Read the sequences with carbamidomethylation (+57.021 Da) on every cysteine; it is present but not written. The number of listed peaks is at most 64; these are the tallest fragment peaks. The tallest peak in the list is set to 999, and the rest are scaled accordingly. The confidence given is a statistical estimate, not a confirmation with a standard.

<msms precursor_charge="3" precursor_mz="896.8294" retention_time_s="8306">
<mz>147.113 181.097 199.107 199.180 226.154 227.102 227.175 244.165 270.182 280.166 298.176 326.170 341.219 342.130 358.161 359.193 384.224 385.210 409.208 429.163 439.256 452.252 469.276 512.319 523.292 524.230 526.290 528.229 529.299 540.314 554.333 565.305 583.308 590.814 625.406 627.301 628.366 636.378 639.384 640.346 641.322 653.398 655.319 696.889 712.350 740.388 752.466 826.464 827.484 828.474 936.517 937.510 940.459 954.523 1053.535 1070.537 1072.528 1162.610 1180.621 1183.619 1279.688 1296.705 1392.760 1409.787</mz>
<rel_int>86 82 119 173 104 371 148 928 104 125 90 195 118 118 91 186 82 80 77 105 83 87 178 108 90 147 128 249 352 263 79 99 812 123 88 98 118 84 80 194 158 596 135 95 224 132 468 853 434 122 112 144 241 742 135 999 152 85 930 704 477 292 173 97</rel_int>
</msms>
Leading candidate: VGIAQAIVSDPEVLILDEPTVGLDPK
Posterior probability: 0.99
Modified residues: none | Elemental formula: C121H202N28O40 | Calculated mass: 2687.4633 Da | Cleavages seen: 18 of 25 | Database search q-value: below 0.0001 | Measured neutral mass: 2687.466 Da | Stretches of unproven order: V1-I3, S9-D10, P11-E12, D17-E18, P19-T20, G22-L23
Peak assignments:
- y10, 1070.537
- b12, 1180.621
- y2, 244.165
- y8, 826.464
- y11-H2O²⁺, 583.308
- b10, 954.523
- y11, 1183.619
- b7, 653.398
- b13, 1279.688
- b8, 752.466
- int. PE, 227.102
- y5, 529.299
- y12, 1296.705
- b6, 540.314
- int. PEV, 326.170
- y12-NH3²⁺, 640.346
- y3, 359.193
- b5, 469.276
- int. LI-CO, 199.180
- b14, 1392.760
- int. LI, 227.175
- int. PTV-H2O, 280.166
- int. PT, 199.107
- int. DPE, 342.130
- b4, 341.219
- y6, 628.366
- b10-H2O, 936.517
- a6, 512.319
- int. SDPE, 429.163
- y2-H2O, 226.154
- b3, 270.182
- y13, 1409.787
- y13-NH3²⁺, 696.889
- int. LDE, 358.161
- int. PTV, 298.176
- b6-NH3, 523.292
- a7, 625.406
- b5-NH3, 452.252
- y1, 147.113
- b12-H2O, 1162.610
- b7-NH3, 636.378
- int. PEVL, 439.256
- int. PT-H2O, 181.097
- int. IAQA, 384.224
- int. VGLD, 385.210

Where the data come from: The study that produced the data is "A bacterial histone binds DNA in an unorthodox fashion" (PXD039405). Recorded for this sample: organism: Bdellovibrio bacteriovorus; material: cells; extract: whole cell extract; method: Q Exactive, HCD, 120 min gradient. Proteolysis was carried out with trypsin. Peptide fragmentation: HCD.